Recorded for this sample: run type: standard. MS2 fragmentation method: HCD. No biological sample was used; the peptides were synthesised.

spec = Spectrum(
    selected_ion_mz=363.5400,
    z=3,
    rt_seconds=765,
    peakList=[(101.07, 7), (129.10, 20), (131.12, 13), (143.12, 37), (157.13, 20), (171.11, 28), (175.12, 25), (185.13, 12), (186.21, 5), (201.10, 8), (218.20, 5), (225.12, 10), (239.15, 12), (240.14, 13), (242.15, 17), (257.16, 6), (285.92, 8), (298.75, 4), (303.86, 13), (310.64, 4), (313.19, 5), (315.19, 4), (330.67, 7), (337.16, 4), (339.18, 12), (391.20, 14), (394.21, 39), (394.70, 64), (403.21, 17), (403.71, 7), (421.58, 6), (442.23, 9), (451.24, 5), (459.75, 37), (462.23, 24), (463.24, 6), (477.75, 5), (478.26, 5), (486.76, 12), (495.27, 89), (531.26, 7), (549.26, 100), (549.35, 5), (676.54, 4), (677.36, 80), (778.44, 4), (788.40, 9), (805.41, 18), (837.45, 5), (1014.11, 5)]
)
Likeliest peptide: VALQKSASER, probability 0.99
Modifications: none
Mass error: -0.4 ppm
Intensity explained: 78%
Backbone bonds with an ion: 8 of 9
Peak annotations:
* 175.12 = y1
* 391.20 = y3
* 462.23 = y4
* 549.26 = y5
* 677.36 = y6
* 339.18 = y6^2+
* 805.41 = y7
* 403.21 = y7^2+
* 459.75 = y8^2+
* 495.27 = y9^2+
* 171.11 = b2
* 531.26 = y5-18
* 330.67 = y6-17^2+
* 394.21 = y7-18^2+
* 394.70 = y7-17^2+
* 451.24 = y8-17^2+
* 486.76 = y9-17^2+
* 143.12 = a2
* 157.13 = int. AL-28
* 185.13 = int. AL
* 242.15 = int. LQ
* 257.16 = int. QK
* 313.19 = int. ALQ
* 101.07 = Imm-Q